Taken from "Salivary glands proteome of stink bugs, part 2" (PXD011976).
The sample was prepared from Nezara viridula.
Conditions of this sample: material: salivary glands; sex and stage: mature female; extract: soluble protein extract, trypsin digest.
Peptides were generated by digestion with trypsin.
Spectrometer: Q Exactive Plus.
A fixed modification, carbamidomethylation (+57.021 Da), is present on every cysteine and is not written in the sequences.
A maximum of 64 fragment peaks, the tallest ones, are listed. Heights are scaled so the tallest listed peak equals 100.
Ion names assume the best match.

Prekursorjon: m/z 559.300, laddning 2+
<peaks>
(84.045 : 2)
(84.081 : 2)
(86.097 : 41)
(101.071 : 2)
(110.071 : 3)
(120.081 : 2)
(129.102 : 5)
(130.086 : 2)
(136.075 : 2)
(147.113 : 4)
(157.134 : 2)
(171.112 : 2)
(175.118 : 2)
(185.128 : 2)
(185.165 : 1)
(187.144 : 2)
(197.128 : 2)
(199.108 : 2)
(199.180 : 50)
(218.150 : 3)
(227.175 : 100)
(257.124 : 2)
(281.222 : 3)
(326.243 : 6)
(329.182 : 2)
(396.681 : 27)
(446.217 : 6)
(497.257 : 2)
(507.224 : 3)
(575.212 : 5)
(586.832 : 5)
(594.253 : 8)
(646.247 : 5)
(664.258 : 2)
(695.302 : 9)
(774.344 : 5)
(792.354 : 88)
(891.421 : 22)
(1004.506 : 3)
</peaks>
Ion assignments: y1 +K at 147.113; y2 +A at 218.150; y4 +CE at 507.224; y5 +S at 594.253; y6 +T at 695.302; y7 +P at 792.354; y7 2+ at 396.681; y8 +V at 891.421; y8 2+ at 446.217; y9 +L at 1004.506; b2 +IL at 227.175; b3 +V at 326.243; y1-H2O at 129.102; y1-NH3 at 130.086; y3-H2O at 329.182; y7-H2O at 774.344; a2 at 199.180; int. PT-CO at 171.112; int. VP at 197.128; int. PT at 199.108; int. PTSCE at 575.212; int. PTSCEA at 646.247; imm E-H2O at 84.045; imm K-NH3 at 84.081; imm L/I at 86.097
Possible sequences: {"ILVPTSCEAK": 0.99}
Mods: only the fixed ones; Molecular formula: C48H84N12O16S; Monoisotopic mass: 1116.5849 Da; Matched intensity: 93%; Cleavages seen: 8 of 9